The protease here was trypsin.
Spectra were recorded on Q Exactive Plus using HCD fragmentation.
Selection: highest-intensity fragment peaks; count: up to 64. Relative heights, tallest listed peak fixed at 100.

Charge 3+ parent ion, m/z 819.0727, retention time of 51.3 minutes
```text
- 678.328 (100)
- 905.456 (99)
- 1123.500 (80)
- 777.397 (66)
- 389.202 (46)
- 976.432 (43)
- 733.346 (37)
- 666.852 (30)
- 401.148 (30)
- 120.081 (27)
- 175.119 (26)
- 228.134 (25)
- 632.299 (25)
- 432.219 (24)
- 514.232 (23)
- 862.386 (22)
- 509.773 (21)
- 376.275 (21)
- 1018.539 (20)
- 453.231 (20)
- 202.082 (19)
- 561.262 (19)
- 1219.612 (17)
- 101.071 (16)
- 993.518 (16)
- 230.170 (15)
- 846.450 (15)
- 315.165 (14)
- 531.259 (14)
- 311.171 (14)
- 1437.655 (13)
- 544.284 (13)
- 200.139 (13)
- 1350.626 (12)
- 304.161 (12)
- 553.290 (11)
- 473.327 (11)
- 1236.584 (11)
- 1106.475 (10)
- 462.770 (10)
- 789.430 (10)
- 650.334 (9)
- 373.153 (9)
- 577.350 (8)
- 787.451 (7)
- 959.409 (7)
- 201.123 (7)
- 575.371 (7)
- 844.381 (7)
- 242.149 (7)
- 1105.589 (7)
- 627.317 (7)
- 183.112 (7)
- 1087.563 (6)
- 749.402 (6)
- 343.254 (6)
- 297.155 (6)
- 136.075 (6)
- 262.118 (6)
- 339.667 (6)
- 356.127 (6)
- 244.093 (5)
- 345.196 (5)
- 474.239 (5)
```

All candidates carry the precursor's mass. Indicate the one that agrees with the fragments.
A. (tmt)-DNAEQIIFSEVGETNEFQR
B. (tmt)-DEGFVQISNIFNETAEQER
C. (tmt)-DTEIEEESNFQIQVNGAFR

Choice B ((tmt)-DEGFVQISNIFNETAEQER).

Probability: 0.99
Marked peaks:
  101.071 immonium Q
  120.081 immonium F
  175.119 y(1)
  183.112 internal IS-H2O
  200.139 internal VQ-CO
  201.123 internal IS
  202.082 internal SN
  228.134 internal VQ
  230.170 whole tag
  242.149 internal QI
  244.093 internal NE
  262.118 internal FN
  297.155 internal ISN-H2O
  304.161 y(2)
  315.165 internal ISN
  345.196 b(1)
  432.219 y(3)
  474.239 b(2)
  531.259 b(3)
  561.262 y(4)
  632.299 y(5)
  650.334 a(4)
  678.328 b(4)
  733.346 y(6)
  749.402 a(5)
  777.397 b(5)
  844.381 y(7)-H2O
  862.386 y(7)
  905.456 b(6)
  959.409 y(8)-NH3
  976.432 y(8)
  1018.539 b(7)
  1087.563 b(8)-H2O
  1106.475 y(9)-NH3
  1123.500 y(9)
  1219.612 b(9)
  1236.584 y(10)
  1350.626 y(11)
  1437.655 y(12)